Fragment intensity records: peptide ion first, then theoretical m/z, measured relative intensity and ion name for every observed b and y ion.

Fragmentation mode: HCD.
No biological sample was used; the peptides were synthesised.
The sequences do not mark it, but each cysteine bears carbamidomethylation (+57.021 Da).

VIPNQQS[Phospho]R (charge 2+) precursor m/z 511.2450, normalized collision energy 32
mz=809.330; y=1000; ann=y6,
mz=405.169; y=630; ann=y6++,
mz=213.160; y=270; ann=b2,
mz=175.119; y=60; ann=y1,
mz=342.117; y=20; ann=y2,
mz=461.711; y=20; ann=y7++,
mz=470.176; y=20; ann=y3,
mz=598.234; y=10; ann=y4

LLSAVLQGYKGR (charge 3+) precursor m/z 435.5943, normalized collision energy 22
mz=539.804; y=1000; ann=y10++,
mz=596.346; y=150; ann=y11++,
mz=227.175; y=110; ann=b2,
mz=496.288; y=60; ann=y9++,
mz=460.769; y=50; ann=y8++,
mz=411.235; y=40; ann=y7++,
mz=580.320; y=30; ann=y5,
mz=708.379; y=30; ann=y6,
mz=821.463; y=20; ann=y7

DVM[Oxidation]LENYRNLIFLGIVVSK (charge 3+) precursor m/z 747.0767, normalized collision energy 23
mz=862.540; y=1000; ann=y8,
mz=632.803; y=811; ann=b10++,
mz=602.387; y=648; ann=y6,
mz=939.546; y=459; ann=y16++,
mz=689.345; y=406; ann=b11++,
mz=1013.064; y=406; ann=y17++,
mz=762.879; y=324; ann=b12++,
mz=883.004; y=297; ann=y15++,
mz=975.624; y=297; ann=y9,
mz=715.471; y=270; ann=y7,
mz=362.138; y=243; ann=b3,
mz=576.261; y=243; ann=b9++,
mz=818.483; y=162; ann=y14++,
mz=1264.599; y=162; ann=b10,
mz=819.421; y=135; ann=b13++,
mz=215.103; y=108; ann=b2,
mz=431.773; y=81; ann=y8++,
mz=432.282; y=81; ann=y4,
mz=761.461; y=81; ann=y13++,
mz=847.932; y=81; ann=b14++,
mz=1151.515; y=81; ann=b9,
mz=1377.683; y=81; ann=b11,
mz=234.145; y=54; ann=y2,
mz=333.213; y=54; ann=y3,
mz=475.222; y=54; ann=b4,
mz=545.366; y=54; ann=y5,
mz=604.265; y=54; ann=b5,
mz=679.930; y=54; ann=y12++,
mz=488.315; y=27; ann=y9++,
mz=904.474; y=27; ann=b15++,
mz=954.008; y=27; ann=b16++

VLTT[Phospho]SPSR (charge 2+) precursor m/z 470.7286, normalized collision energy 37
mz=359.204; y=1000; ann=y3,
mz=446.236; y=980; ann=y4,
mz=213.160; y=700; ann=b2,
mz=175.119; y=450; ann=y1,
mz=262.151; y=60; ann=y2,
mz=841.382; y=60; ann=y7,
mz=314.207; y=50; ann=b3,
mz=364.652; y=50; ann=y6++,
mz=728.297; y=40; ann=y6,
mz=495.221; y=30; ann=b4

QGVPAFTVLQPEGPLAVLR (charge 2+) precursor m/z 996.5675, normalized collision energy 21
mz=951.562; y=1000; ann=y9,
mz=854.509; y=767; ann=y8,
mz=1041.573; y=367; ann=b10,
mz=285.156; y=300; ann=b3,
mz=1079.621; y=233; ann=y10,
mz=1192.705; y=200; ann=y11,
mz=913.514; y=133; ann=b9,
mz=1707.979; y=133; ann=y16,
mz=800.430; y=100; ann=b8,
mz=1392.821; y=100; ann=y13,
mz=600.314; y=67; ann=b6,
mz=725.467; y=67; ann=y7,
mz=1291.773; y=67; ann=y12,
mz=288.203; y=33; ann=y2,
mz=387.271; y=33; ann=y3,
mz=453.246; y=33; ann=b5,
mz=701.362; y=33; ann=b7

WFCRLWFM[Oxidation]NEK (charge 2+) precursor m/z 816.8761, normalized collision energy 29
mz=949.450; y=1000; ann=b6,
mz=1096.519; y=960; ann=b7,
mz=763.371; y=620; ann=b5,
mz=147.113; y=410; ann=y1,
mz=390.198; y=350; ann=y3,
mz=650.287; y=300; ann=b4,
mz=276.155; y=290; ann=y2,
mz=684.302; y=270; ann=y5,
mz=537.234; y=260; ann=y4

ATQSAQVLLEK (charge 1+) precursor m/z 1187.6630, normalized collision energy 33
mz=686.347; y=1000; ann=b7,
mz=502.324; y=770; ann=y4,
mz=587.278; y=730; ann=b6,
mz=799.431; y=600; ann=b8,
mz=601.392; y=550; ann=y5,
mz=459.220; y=380; ann=b5,
mz=729.451; y=360; ann=y6,
mz=912.515; y=240; ann=b9,
mz=800.488; y=230; ann=y7,
mz=388.183; y=220; ann=b4,
mz=276.155; y=210; ann=y2,
mz=389.239; y=200; ann=y3,
mz=887.520; y=200; ann=y8,
mz=1041.557; y=150; ann=b10,
mz=301.151; y=120; ann=b3,
mz=147.113; y=70; ann=y1